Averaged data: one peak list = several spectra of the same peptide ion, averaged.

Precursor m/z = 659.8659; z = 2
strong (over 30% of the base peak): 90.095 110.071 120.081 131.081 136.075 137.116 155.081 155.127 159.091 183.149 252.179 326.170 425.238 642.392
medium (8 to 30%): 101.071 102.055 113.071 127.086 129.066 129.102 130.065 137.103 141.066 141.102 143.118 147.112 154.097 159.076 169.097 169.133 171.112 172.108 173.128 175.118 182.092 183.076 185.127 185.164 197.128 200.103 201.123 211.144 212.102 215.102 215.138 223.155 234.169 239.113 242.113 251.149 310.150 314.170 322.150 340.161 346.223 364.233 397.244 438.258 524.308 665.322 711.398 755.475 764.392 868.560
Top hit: QAGTPIDVVWPK(+8)
How sure: 90%
Modifications: a heavy SILAC label on K12; Theoretical neutral mass: 1317.7172 Da; Share of listed intensity explained: 36%; Protein: Spermidine/putrescine-binding periplasmic protein (potD, P0AFK9); Protein positions: 238-249; Protein's organism: Escherichia coli
Fragment ions: 155.13 = y1; 252.18 = y2; 438.26 = y3; 200.10 = b2; 137.12 = y1-H2O; 234.17 = y2-H2O; 182.09 = b2-H2O; 183.08 = b2-NH3; 239.11 = b3-H2O; 340.16 = b4-H2O; 665.32 = b7-H2O; 764.39 = b8-H2O; 101.07 = a1; 172.11 = a2; 314.17 = internal-DVV; 326.17 = internal-PID; 425.24 = internal-PIDV; 524.31 = internal-PIDVV; 159.09 = immonium W

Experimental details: Sampled organism(s): Escherichia coli. Fragmentation used: HCD.